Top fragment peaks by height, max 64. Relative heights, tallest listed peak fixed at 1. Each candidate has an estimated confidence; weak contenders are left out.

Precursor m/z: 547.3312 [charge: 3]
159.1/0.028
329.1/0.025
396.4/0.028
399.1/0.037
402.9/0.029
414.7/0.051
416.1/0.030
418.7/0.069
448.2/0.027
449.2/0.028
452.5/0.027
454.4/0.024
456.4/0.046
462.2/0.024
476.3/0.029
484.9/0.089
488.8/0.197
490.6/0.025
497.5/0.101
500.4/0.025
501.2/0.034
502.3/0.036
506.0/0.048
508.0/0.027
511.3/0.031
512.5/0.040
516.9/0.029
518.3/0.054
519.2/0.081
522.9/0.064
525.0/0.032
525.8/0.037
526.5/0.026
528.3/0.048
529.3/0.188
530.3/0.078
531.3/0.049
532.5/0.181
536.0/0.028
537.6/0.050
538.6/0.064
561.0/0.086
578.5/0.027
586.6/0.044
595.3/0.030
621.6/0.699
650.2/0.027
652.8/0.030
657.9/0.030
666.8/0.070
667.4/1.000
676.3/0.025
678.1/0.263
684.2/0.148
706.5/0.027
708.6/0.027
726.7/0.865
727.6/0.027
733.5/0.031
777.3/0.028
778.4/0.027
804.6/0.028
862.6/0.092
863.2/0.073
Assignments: 529.3 y4+, 804.6 y7+ +AFG, 621.6 y11++, 678.1 y12++ +I, 726.7 y13++ +P, 484.9 y13+++, 595.3 b5+, 519.2 b9-H2O++ or b9-NH3++, 530.3 y4+ isotope
Leading candidate: (+57.02)-MPIPVIQAFGILKR (likely, 70%) / M(+57.02)PIPVIQAFGILKR (long shot, 20%)
Too few site-determining ions to place the modification firmly.

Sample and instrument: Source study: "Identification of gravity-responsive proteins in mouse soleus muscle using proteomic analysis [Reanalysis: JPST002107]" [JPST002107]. Source species: Mus musculus. The peptides come from proteins digested with trypsin. Instrument = LTQ Orbitrap Elite; fragmentation = CID. MS2 resolution: low (0.5 m/z tolerance).